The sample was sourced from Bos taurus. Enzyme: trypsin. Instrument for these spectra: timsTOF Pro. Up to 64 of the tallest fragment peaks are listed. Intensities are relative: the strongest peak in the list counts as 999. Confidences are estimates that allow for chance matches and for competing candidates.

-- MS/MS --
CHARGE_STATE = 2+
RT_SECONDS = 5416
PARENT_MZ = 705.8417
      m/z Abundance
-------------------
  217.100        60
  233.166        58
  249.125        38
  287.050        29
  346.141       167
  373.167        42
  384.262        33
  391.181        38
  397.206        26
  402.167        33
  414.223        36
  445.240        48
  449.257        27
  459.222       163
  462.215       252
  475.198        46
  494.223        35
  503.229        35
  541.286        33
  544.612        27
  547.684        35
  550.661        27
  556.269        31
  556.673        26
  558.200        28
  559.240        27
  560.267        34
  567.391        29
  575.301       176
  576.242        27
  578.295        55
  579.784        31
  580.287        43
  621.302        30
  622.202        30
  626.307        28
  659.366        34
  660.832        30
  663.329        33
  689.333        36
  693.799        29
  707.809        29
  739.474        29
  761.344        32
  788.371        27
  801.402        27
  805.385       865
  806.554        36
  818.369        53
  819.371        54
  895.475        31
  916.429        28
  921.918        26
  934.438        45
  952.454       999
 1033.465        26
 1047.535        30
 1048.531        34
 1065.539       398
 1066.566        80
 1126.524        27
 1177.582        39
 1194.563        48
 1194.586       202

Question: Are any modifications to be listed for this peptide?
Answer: No reportable modification.

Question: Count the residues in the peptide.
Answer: Peptide length = 12 residues.

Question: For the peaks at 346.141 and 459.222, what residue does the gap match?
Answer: Peak-to-peak difference 113.081; matches leucine or isoleucine (L/I), residue mass 113.084.

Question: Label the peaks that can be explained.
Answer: 217.10 (b2), 346.14 (b3), 373.17 (y3-H2O), 391.18 (y3), 459.22 (b4), 462.22 (y4), 575.30 (y5), 689.33 (b6-H2O), 788.37 (y7-NH3), 805.39 (y7), 818.37 (b7-H2O), 819.37 (b7-H2O+i), 934.44 (y8-H2O), 952.45 (y8), 1047.54 (y9-H2O), 1048.53 (y9-NH3), 1065.54 (y9), 1194.59 (y10)

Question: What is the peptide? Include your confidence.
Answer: CLELFTELAEDK
Certainty: firm, 99%
Not ruled out: n/a

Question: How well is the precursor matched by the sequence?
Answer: m/z calculated: 705.8447. Resulting error: -4.2 ppm.